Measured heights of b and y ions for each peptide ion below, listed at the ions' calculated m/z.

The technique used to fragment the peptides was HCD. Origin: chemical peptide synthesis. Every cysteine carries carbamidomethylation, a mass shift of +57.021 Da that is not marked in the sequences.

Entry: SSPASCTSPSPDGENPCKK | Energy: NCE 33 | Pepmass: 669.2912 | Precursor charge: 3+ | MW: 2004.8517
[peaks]
147.113=18 = y1+;175.071=24 = b2+;272.124=13 = b3+;323.671=8 = y5++;416.703=21 = y7++;522.743=100 = y9++;
532.291=35 = y4+;566.259=23 = y10++;614.785=35 = y11++;646.334=16 = y5+;658.301=31 = y12++;708.825=20 = y13++;
788.840=18 = y14++;832.356=70 = y15++;867.875=29 = y16++;916.401=36 = y17++;947.425=21 = y8+;962.388=14 = b10+;
1044.478=70 = y9+;1131.510=22 = y10+;1228.563=45 = y11+

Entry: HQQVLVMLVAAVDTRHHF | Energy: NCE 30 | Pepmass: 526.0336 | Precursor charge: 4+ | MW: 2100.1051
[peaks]
166.086=36 = y1+;247.130=29 = b4++;303.145=37 = y2+;303.672=23 = b5++;394.183=19 = b3+;440.204=26 = y3+;
491.746=20 = y8++;493.252=77 = b4+;527.265=87 = y9++;576.799=82 = y10++;606.336=100 = b5+;633.341=62 = y11++;
697.353=32 = y5+;698.861=64 = y12++;705.404=82 = b6+;748.396=18 = y13++;836.445=36 = b7+;911.448=19 = y7+;
949.529=20 = b8+;982.485=33 = y8+;1053.522=41 = y9+

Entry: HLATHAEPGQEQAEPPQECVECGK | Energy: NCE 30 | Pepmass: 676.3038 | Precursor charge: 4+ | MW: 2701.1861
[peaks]
204.134=2 = y2+;251.150=4 = b2+;364.165=7 = y3+;391.188=3 = b11+++;433.874=2 = b12+++;457.553=2 = b13+++;
457.728=11 = b9++;493.208=4 = y4+;521.757=20 = b10++;553.734=13 = y9++;586.278=14 = b11++;602.260=100 = y10++;
650.307=26 = b12++;685.826=18 = b13++;750.347=19 = b14++;752.307=6 = y6+;760.374=22 = b7+;881.349=6 = y7+;
1009.408=3 = y8+;1106.460=13 = y9+;1203.513=19 = y10+

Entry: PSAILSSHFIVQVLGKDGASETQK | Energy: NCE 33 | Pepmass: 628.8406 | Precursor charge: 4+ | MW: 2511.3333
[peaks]
147.113=56 = y1+;185.092=59 = b2+;256.129=56 = b3+;275.171=18 = y2+;369.213=42 = b4+;376.219=37 = y3+;
397.214=65 = b8++;470.748=49 = b9++;482.241=19 = y9++;482.297=16 = b5+;505.262=8 = y4+;510.751=53 = y10++;
527.290=37 = b10++;567.293=35 = y11++;576.824=36 = b11++;592.294=35 = y5+;598.337=13 = b17+++;616.828=24 = y12++;
617.344=14 = b18+++;619.667=23 = y17+++;640.854=62 = b12++;648.678=12 = y18+++;656.361=12 = b7+;663.331=14 = y6+;
677.688=23 = y19+++;680.857=23 = y13++;690.388=25 = b13++;715.383=70 = y20+++;720.352=70 = y7+;730.391=44 = y14++;
753.078=27 = y21+++;776.757=61 = y22+++;786.933=48 = y15++;805.767=100 = y23+++;835.379=95 = y8+;860.467=53 = y16++;
928.997=13 = y17++;940.489=13 = b9+;963.474=23 = y9+;972.513=20 = y18++;1016.029=22 = y19++;1020.496=89 = y10+;
1053.573=14 = b10+;1072.571=31 = y20++;1133.580=34 = y11+;1152.641=14 = b11+;1280.700=11 = b12+

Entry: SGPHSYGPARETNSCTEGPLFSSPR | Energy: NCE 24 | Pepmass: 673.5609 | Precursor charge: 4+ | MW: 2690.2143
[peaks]
175.119=3 = y1+;223.622=1 = y4++;272.172=8 = y2+;297.156=9 = y5++;359.204=22 = y3+;379.172=3 = b4+;
402.224=78 = y7++;430.735=46 = y8++;446.236=75 = y4+;452.209=3 = b13+++;466.204=5 = b5+;481.220=15 = b14+++;
495.256=2 = y9++;545.780=3 = y10++;570.265=2 = b11++;593.304=100 = y5+;611.260=5 = b17+++;620.789=5 = b12++;
629.268=1 = b6+;630.267=17 = b18+++;662.618=11 = b19+++;669.311=10 = y12++;669.318=10 = y18+++;677.810=20 = b13++;
686.289=3 = b7+;700.313=6 = b20+++;706.388=24 = y6+;721.326=25 = b14++;801.342=33 = b15++;803.441=48 = y7+;
807.357=4 = b23+++;851.866=24 = b16++;860.462=51 = y8+;916.387=42 = b17++;944.898=81 = b18++;989.505=13 = y9+;
1049.966=14 = b20++;1090.553=5 = y10+

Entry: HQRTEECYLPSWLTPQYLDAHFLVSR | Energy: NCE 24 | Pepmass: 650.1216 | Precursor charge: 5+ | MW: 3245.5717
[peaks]
175.119=1 = y1+;261.124=1 = b6+++;262.151=3 = y2+;266.125=1 = b2+;277.161=1 = y7+++;361.219=2 = y3+;
379.719=2 = y6++;391.183=1 = b6++;406.517=1 = b9+++;415.238=12 = y7++;438.868=1 = b10+++;450.238=1 = y11+++;
467.879=1 = b11+++;471.198=3 = b7++;472.751=1 = y8++;474.303=4 = y4+;482.589=60 = y12+++;516.272=13 = y13+++;
529.293=3 = y9++;529.905=4 = b12+++;552.730=11 = b8++;567.600=2 = b13+++;601.282=24 = b14+++;609.272=32 = b9++;
610.825=10 = y10++;615.993=1 = y15+++;621.372=5 = y5+;652.316=1 = b5+;657.798=3 = b10++;674.854=6 = y11++;
676.320=11 = b16+++;677.355=3 = y17+++;701.314=28 = b11++;723.380=100 = y12++;758.431=3 = y6+;773.904=29 = y13++;
781.359=4 = b6+;794.354=23 = b12++;829.468=2 = y7+;830.446=5 = y14++;850.896=11 = b13++;901.420=6 = b14++;
923.486=1 = y15++;944.495=4 = y8+;1015.528=1 = y17++;1057.579=2 = y9+;1104.453=1 = b8+;1217.537=5 = b9+;
1220.642=4 = y10+;1401.622=1 = b11+

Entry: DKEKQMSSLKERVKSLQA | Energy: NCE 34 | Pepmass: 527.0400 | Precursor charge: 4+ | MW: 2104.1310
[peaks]
218.114=37 = y2+;244.129=96 = b2+;283.137=7 = b7+++;315.166=36 = b5++;373.172=43 = b3+;380.687=20 = b6++;
420.254=10 = y11+++;424.203=9 = b7++;487.589=14 = b12+++;501.267=64 = b4+;529.819=22 = y9++;563.310=23 = b14+++;
578.329=21 = y15+++;586.362=30 = y10++;588.308=19 = b10++;592.321=29 = b15+++;629.325=95 = b5+;629.878=47 = y11++;
630.016=53 = b16+++;672.702=20 = b17+++;673.394=100 = y12++;738.914=34 = y13++;780.414=15 = b13++

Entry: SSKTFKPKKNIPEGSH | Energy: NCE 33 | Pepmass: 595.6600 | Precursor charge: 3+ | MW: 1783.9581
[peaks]
156.077=52 = y1+;175.071=7 = b2+;243.109=8 = y2+;263.616=7 = y5++;300.130=17 = y3+;303.166=9 = b3+;
388.719=1 = b7++;404.214=14 = b4+;429.173=4 = y4+;441.227=9 = y8++;452.766=4 = b8++;516.814=14 = b9++;
526.226=100 = y5+;551.282=6 = b5+;553.801=25 = y10++;573.835=10 = b10++;617.849=13 = y11++;630.377=42 = b11++;
639.310=8 = y6+;679.377=9 = b6+;691.383=14 = y12++;741.907=49 = y13++;743.425=4 = b13++;753.353=13 = y7+;
771.936=3 = b14++;805.954=11 = y14++;815.452=15 = b15++;849.470=1 = y15++;881.448=6 = y8+;904.525=4 = b8+;
1009.543=2 = y9+;1106.595=11 = y10+;1259.747=2 = b11+

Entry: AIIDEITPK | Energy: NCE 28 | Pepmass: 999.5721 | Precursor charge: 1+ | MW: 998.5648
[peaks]
147.113=3 = y1+;185.128=12 = b2+;244.166=45 = y2+;298.213=8 = b3+;345.213=88 = y3+;413.239=19 = b4+;
458.297=23 = y4+;542.282=100 = b5+;587.340=28 = y5+;655.366=38 = b6+;702.367=12 = y6+;756.414=57 = b7+;
815.451=10 = y7+;853.467=6 = b8+